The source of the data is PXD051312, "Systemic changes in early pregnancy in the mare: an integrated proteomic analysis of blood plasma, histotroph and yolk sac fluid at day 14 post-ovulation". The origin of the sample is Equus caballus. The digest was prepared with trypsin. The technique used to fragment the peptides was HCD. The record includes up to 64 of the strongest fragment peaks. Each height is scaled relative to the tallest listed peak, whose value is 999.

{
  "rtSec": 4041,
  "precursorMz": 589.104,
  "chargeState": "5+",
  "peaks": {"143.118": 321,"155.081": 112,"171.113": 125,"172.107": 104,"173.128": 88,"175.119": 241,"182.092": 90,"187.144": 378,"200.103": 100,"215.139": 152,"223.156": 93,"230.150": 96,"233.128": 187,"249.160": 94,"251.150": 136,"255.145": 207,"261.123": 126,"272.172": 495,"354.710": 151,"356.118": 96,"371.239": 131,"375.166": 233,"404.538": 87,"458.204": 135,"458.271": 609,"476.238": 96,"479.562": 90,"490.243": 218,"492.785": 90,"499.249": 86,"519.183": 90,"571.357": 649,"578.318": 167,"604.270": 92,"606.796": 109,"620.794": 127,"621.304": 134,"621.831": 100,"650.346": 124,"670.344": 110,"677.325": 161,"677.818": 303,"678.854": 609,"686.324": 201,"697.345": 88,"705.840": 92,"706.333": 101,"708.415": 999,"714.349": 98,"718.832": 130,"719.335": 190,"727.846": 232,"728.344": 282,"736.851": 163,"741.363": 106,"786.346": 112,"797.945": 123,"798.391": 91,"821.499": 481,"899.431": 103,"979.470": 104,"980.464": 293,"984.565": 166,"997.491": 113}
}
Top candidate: QATKTMQAHPYNTLGGSGNYLHLSVPR (probable, 90%)
Modified residues: none | Calculated monoisotopic mass: 2940.4665 Da | Intensity explained: 80% | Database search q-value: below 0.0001 | Neutral mass: 2940.484 Da
What each peak is: internal LG-28 at 143.118 | internal LG at 171.113 | a2 at 172.107 | y1 at 175.119 | b2-18 at 182.092 | internal TL-28 at 187.144 | b2 at 200.103 | internal TL at 215.139 | internal LH-28 at 223.156 | internal TK at 230.150 | internal PY-28 at 233.128 | internal LH at 251.150 | y2-17 at 255.145 | internal PY at 261.123 | y2 at 272.172 | y6(2+) at 354.710 | y3 at 371.239 | internal PYN at 375.166 | y4 at 458.271 | b9-18(2+) at 490.243 | y8(2+) at 492.785 | b9(2+) at 499.249 | y5 at 571.357 | y10(2+) at 578.318 | b11-17(2+) at 620.794 | y11(2+) at 621.831 | y12(2+) at 650.346 | y13-17(2+) at 670.344 | b12-18(2+) at 677.325 | b12-17(2+) at 677.818 | y13(2+) at 678.854 | b12(2+) at 686.324 | y6 at 708.415 | b13-18(2+) at 727.846 | b13-17(2+) at 728.344 | b13(2+) at 736.851 | y7 at 821.499 | b19(2+) at 979.470 | b9-17 at 980.464 | y8 at 984.565 | b9 at 997.491